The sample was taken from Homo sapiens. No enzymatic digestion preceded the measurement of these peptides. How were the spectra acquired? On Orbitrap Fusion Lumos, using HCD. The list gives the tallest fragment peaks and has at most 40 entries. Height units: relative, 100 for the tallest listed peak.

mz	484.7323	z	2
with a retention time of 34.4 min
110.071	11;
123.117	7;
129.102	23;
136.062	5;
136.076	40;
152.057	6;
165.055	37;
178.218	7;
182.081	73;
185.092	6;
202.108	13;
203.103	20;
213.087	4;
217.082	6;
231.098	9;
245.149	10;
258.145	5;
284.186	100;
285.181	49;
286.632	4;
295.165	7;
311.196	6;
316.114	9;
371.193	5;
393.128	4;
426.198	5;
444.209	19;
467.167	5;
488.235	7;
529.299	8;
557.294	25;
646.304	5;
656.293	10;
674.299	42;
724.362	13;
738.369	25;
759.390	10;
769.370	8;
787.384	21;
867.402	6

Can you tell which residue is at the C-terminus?
Y (tyrosine).

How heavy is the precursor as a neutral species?
The m/z less the proton mass (1.00728), all multiplied by 2, is 967.450 Da.

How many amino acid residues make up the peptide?
A total of 8 residues.

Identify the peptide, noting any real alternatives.
TEKEGEIY
Estimated confidence: 0.99

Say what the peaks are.
136.076 = imm Y, 182.081 = y1, 203.103 = a2, 213.087 = b2-18, 231.098 = b2, 258.145 = EK internal, 295.165 = y2, 316.114 = EGE internal, 444.209 = EKEG internal, 488.235 = b4, 646.304 = a6, 656.293 = b6-18, 674.299 = b6, 738.369 = y6, 759.390 = a7, 769.370 = b7-18, 787.384 = b7, 867.402 = y7

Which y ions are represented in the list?
y1, y2, y6 and y7.

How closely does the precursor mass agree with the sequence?
The theoretical m/z is 484.7322, which gives an error of +0.2 ppm.

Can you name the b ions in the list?
b2, b4, b6 and b7.